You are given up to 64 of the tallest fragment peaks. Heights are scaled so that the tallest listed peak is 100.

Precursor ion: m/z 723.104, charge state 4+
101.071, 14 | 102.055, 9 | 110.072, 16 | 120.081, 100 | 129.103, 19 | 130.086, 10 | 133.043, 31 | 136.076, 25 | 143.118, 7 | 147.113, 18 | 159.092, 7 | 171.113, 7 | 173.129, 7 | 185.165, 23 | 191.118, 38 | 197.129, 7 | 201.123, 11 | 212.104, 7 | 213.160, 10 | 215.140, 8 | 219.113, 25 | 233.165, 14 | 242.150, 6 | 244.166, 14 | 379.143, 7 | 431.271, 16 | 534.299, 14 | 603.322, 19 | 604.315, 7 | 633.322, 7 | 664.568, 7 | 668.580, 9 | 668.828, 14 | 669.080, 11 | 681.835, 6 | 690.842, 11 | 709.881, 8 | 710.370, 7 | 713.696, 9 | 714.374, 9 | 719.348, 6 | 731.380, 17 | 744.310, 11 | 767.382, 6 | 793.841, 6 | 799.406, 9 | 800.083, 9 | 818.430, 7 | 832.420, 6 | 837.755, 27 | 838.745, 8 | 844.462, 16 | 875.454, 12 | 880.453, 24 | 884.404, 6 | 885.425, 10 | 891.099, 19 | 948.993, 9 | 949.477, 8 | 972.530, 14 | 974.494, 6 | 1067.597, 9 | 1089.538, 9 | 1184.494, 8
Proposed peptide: FAC[Carbamidomethyl]N[Deamidated]GTVIEHPEYGEVIQLQGDQRK (70%); FAC[Carbamidomethyl]NGTVIEHPEYGEVIQLQGDQRK with an M+1 precursor (25%)
Deamidation and a 13C precursor both add about 1 Da.
Neutral mass: 2888.387 Da
Peak assignments under the best match: 101.071 is imm Q; 102.055 is imm E; 110.072 is imm H; 120.081 is imm F; 129.103 is y(1)-H2O; 130.086 is y(1)-NH3; 133.043 is imm C(cam); 136.076 is imm Y; 147.113 is y(1); 173.129 is TV-CO internal; 185.165 is VI-CO internal; 191.118 is a(2); 201.123 is TV internal; 213.160 is VI internal; 219.113 is b(2); 242.150 is IQ internal; 379.143 is b(3); 431.271 is y(3); 534.299 is y(9)-H2O++; 603.322 is y(5); 668.580 is y(23)++++; 668.828 is y(23)++++ isotope; 669.080 is y(23)++++ 2nd isotope; 713.696 is y(18)+++; 731.380 is y(6); 799.406 is y(21)+++; 837.755 is y(22)+++; 844.462 is y(7); 880.453 is y(15)++; 891.099 is y(23)+++; 972.530 is y(8); 1067.597 is y(9)-H2O

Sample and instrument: The sample is from Homo sapiens. Conditions of this sample: method: Q Exactive, LC-MS/MS. The digest was prepared with trypsin. Fragmentation mode: HCD.